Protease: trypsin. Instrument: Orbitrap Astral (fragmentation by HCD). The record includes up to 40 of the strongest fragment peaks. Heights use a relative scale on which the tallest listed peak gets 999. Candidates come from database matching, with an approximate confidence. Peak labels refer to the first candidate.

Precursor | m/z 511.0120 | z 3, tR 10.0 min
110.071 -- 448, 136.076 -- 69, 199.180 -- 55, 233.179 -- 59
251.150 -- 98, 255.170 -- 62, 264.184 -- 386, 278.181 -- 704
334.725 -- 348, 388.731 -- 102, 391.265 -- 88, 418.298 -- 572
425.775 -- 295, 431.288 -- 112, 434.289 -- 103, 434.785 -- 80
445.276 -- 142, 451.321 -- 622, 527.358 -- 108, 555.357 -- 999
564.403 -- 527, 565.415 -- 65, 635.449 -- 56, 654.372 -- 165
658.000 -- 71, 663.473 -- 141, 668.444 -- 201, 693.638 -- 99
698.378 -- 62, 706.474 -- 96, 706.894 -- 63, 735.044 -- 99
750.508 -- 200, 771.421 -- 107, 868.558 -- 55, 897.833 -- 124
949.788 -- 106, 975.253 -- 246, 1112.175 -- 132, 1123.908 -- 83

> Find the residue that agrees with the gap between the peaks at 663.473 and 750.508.
The gap is 87.035, which matches serine (S), residue mass 87.032.

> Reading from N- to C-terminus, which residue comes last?
Lysine, K.

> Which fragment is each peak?
ion	m/z
y1	451.321
y2	564.403
y3	663.473
y4	750.508
b1	418.298
b2	555.357
b2²⁺	278.181
b3	668.444
b3²⁺	334.725
b4²⁺	391.265
b5	868.558
b5²⁺	434.785
y1-NH3	434.289
b5-H2O²⁺	425.775
a2	527.358
int(HL)	251.150
immonium H	110.071

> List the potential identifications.
- [+304.2071]-LHLLSVLK[+304.2071] (confidence 0.99)